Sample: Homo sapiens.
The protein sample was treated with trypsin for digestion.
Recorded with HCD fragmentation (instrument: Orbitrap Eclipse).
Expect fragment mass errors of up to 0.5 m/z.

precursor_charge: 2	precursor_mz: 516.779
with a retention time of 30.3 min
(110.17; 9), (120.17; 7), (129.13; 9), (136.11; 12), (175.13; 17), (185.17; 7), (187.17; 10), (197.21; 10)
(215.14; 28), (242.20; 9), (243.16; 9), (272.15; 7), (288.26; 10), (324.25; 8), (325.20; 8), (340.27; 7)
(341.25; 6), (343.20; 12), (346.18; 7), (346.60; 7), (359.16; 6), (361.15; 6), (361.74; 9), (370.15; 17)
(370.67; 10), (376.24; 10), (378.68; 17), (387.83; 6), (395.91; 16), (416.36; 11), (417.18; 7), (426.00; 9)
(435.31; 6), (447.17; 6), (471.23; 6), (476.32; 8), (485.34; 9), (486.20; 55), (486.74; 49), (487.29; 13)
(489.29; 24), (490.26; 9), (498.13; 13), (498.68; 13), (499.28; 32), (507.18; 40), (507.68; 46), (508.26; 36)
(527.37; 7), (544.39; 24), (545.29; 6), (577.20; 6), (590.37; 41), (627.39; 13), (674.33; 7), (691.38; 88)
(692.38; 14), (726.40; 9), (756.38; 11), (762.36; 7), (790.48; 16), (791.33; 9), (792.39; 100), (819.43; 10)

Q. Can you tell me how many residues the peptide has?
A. The peptide has 8 residues.

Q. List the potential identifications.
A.
  ELVM[+15.9949]QQLR, 0.99

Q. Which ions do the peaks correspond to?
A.
y1	175.13
a2	215.14
b2	243.16
y2	288.26
b3-H2O	324.25
y5 2+	346.18
y6 2+	395.91
y3	416.36
b4-H2O	471.23
b4	489.29
b4 isotope	490.26
precursor-H2O 2+	507.68
y4-NH3	527.37
y4	544.39
y4 isotope	545.29
y5-NH3	674.33
y5	691.38
y5 isotope	692.38
y6	790.48
y6 isotope	791.33

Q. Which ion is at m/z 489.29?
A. m/z: 489.29 | Ion: b4 | Description: the first 4 residues (ELVM), charge 1+

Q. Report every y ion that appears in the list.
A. y1, y2, y3, y4, y5 and y6.

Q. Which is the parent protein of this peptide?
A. Cyclin-I2 (CCNI2, Q6ZMN8), residues 346 to 353.

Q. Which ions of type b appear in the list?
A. b2 and b4.